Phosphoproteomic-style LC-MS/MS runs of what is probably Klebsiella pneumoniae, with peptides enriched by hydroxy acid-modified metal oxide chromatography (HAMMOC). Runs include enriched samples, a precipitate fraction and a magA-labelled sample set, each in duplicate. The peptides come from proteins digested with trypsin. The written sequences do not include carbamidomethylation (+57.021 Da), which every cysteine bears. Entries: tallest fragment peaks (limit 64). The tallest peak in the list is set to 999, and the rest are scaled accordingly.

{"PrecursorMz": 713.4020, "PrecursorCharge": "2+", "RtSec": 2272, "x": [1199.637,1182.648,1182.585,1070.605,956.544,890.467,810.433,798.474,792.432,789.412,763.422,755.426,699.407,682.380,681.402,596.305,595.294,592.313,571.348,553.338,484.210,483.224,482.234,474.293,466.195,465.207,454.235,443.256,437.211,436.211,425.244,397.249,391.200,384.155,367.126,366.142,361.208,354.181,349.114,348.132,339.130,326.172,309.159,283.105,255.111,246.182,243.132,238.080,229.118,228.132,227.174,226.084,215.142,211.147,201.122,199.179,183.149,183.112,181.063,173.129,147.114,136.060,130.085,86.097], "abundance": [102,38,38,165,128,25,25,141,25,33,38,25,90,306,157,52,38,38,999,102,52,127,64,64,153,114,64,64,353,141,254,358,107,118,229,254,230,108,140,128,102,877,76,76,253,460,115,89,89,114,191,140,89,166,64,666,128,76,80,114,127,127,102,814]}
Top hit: ILENGTVQPLDVK (confidence 0.99)
Formula: C63H108N16O21 | Intensity explained: 63% | Backbone bonds with an ion: 9 of 12 | Precursor neutral mass: 1424.789 Da
Fragment matches: 147.114 y1, 246.182 y2, 361.208 y3, 474.293 y4, 571.348 y5, 699.407 y6, 798.474 y7, 956.544 y9, 1199.637 y11, 227.174 b2, 130.085 y1-NH3, 553.338 y5-H2O, 681.402 y6-H2O, 682.380 y6-NH3, 199.179 a2, 173.129 internal TV-CO, 183.112 internal TV-H2O, 183.149 internal PL-CO, 201.122 internal TV, 211.147 internal PL, 215.142 internal LE-CO, 228.132 internal VQ, 229.118 internal LD, 243.132 internal LE, 326.172 internal PLD, 425.244 internal PLDV, 454.235 internal QPLD, 86.097 immonium L/I